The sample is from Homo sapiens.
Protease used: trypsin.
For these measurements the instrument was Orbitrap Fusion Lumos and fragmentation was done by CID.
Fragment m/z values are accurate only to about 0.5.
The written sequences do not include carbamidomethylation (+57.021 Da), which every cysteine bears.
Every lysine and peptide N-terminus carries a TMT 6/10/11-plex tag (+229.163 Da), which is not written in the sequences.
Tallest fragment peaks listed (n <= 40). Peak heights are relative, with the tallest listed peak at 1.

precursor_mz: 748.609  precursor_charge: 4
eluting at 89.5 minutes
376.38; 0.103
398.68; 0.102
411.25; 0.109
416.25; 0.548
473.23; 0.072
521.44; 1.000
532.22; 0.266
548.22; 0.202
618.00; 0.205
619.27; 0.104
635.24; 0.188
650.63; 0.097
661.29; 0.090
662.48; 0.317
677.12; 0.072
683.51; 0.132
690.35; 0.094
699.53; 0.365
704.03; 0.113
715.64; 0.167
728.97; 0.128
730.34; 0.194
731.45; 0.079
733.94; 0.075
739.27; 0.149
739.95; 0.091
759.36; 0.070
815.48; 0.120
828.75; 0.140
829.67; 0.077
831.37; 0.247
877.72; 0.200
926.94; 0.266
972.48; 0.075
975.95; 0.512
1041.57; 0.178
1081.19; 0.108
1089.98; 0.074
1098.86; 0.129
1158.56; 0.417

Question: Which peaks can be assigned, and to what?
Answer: 548.22 y(3) +GDK, 635.24 y(4) +S, 831.37 y(6) +PV, 416.25 y(6)^2+, 1041.57 y(8) +PL, 521.44 y(8)^2+, 619.27 y(10)^2+ +PV, 677.12 y(11)^2+ +D, 411.25 b(1) +T[Phospho], 759.36 b(5), 975.95 b(16)^2+, 1081.19 b(18)^2+ +PL, 473.23 y(2)-H2O, 661.29 b(5)-H3PO4, 828.75 b(14)-H3PO4^2+, 877.72 b(14)^2+ or b(15)-H3PO4^2+

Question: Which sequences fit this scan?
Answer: T[Phospho]PPGPPPPDDDEDDPVPLPVSGDK
Confidence in the match: 0.99
Not ruled out: n/a

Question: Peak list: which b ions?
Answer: b1, b5, b16 and b18.

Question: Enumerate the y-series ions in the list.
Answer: y3, y4, y6, y8, y10 and y11.